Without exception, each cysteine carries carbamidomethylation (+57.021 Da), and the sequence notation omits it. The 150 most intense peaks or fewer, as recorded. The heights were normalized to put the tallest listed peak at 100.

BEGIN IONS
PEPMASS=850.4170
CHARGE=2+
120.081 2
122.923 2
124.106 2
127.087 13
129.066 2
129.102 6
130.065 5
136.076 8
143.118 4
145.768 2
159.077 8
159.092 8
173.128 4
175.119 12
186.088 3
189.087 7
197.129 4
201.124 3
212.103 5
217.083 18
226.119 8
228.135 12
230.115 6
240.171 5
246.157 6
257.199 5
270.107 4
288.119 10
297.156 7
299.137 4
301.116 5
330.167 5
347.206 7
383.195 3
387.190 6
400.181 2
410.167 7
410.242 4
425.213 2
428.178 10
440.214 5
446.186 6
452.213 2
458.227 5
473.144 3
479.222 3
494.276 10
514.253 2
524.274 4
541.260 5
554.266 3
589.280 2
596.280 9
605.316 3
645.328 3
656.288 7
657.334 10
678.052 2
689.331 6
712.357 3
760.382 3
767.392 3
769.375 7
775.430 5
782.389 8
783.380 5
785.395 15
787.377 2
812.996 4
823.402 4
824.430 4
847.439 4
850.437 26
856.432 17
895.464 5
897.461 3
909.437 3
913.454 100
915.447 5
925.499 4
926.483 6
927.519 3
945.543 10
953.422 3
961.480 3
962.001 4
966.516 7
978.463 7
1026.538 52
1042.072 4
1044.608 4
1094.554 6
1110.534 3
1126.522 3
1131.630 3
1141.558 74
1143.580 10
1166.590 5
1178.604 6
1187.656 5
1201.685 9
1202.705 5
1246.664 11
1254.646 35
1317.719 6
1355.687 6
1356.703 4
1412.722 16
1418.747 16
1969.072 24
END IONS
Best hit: SEAGTLDLGAQYFTAR, 99%
Mods: none
Molecular formula: C74H114N20O26
Theoretical neutral mass: 1698.8213 Da
Precursor mass error: -1.1 ppm
Matched intensity: 54%
Labelled peaks:
  120.081 imm F
  129.066 int AG
  136.076 imm Y
  159.077 int GT
  175.119 y1
  189.087 a2
  212.103 int AGT-18
  217.083 b2
  230.115 int AGT
  246.157 y2
  270.107 b3-18
  288.119 b3
  330.167 int TLD
  347.206 y3
  387.190 int GTLD
  428.178 b5-18
  446.186 b5
  494.276 y4
  541.260 b6-18
  656.288 b7-18
  657.334 y5
  767.392 y6-18
  769.375 b8-18
  785.395 y6
  787.377 b8
  856.432 y7
  913.454 y8
  915.447 b10
  1026.538 y9
  1141.558 y10
  1254.646 y11
  1355.687 y12
  1412.722 y13

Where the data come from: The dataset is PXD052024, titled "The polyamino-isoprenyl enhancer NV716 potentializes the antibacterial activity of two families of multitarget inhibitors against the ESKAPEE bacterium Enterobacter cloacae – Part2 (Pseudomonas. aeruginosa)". organism=Pseudomonas aeruginosa BWHPSA046. The sample: strain: PAO1; material: total cell lysate; extract: streptavidin enrichment of desthiobiotin-clicked proteins. The digest was prepared with trypsin. The data come from Q Exactive Plus. Processing: isotope clusters collapsed and converted to charge 1; other peaks left as measured.